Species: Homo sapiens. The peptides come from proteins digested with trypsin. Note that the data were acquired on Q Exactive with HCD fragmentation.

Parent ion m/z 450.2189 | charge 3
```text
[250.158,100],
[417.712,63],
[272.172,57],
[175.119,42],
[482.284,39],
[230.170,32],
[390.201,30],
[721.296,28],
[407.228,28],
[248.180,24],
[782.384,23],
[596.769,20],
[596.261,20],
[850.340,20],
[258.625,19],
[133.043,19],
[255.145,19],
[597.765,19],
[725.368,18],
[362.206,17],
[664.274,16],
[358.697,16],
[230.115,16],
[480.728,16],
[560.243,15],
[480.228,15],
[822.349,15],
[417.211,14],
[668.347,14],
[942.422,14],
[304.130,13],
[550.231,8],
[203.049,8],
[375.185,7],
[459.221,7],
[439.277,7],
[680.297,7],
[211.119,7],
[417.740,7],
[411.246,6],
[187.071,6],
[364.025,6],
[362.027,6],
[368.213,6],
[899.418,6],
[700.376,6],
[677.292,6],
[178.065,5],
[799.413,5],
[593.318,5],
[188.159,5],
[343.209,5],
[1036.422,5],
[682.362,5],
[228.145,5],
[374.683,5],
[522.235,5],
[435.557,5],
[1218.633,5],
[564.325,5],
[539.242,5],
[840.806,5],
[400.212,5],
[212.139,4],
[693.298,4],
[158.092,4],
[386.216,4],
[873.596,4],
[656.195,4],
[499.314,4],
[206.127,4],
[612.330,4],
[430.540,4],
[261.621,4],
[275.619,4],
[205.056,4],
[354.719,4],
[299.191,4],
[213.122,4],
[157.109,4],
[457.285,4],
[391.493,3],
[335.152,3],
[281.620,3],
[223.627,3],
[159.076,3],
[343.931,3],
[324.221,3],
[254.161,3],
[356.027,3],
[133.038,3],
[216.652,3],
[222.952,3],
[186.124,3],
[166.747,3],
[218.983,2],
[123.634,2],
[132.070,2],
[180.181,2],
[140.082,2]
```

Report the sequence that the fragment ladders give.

The neutral mass calculated from the precursor m/z 450.2189 and charge 3+ is 1347.635 Da.

Stepping through the y ions from the C-terminus, beginning from water plus a proton (19.018):
y1 175.119: +156.101 = R
y2 272.172: +97.053 = P
y4 499.314: +227.142 = perhaps A + R, or L/I + N, or Q + V (order unknown)
y(n) 799.413: +300.099 = unidentified residues
Taking the last y ion from MH+ leaves 549.23 = tentatively C(+57.02) + C(+57.02), after taking off the terminal +229.16

The b ladder begins at 1.007 (a proton) and is read from the N-terminus:
b1 390.201: +389.194 = C(+57.02) with the terminal +229.16
b2 550.231: +160.030 = C(+57.02)
b(n) 664.274: +114.043 = tentatively N, or G + G
b(n) 721.296: +57.022 = G
b(n) 850.340: +129.044 = E

These singly charged ions give only part of the sequence: (tmt)-C(cam)C(cam)(114.043 Da)GE(227.142 Da)PR.

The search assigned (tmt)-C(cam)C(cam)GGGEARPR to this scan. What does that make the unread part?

114.043: GG, 114.043 by calculation
227.142: AR, 227.138 by calculation
The peptide's calculated mass is 1347.634 Da.

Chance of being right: 99%
Assignments:
175.119	y1
272.172	y2
499.314	y4
250.158	y4++
799.413	y8
400.212	y8++
480.228	y9++
390.201	b1
550.231	b2
664.274	b4
721.296	b5
850.340	b6
539.242	b8++
157.109	y1-H2O
158.092	y1-NH3
254.161	y2-H2O
255.145	y2-NH3
411.246	y3-NH3
206.127	y3-NH3++
482.284	y4-NH3
668.347	y6-NH3
725.368	y7-NH3
782.384	y8-NH3
942.422	y9-NH3
362.206	a1
522.235	a2
693.298	a5
822.349	a6
159.076	internal GE-CO
187.071	internal GE
228.145	internal AR
133.043	imm. C(cam)
230.170	intact tag
480.728	y9++ iso1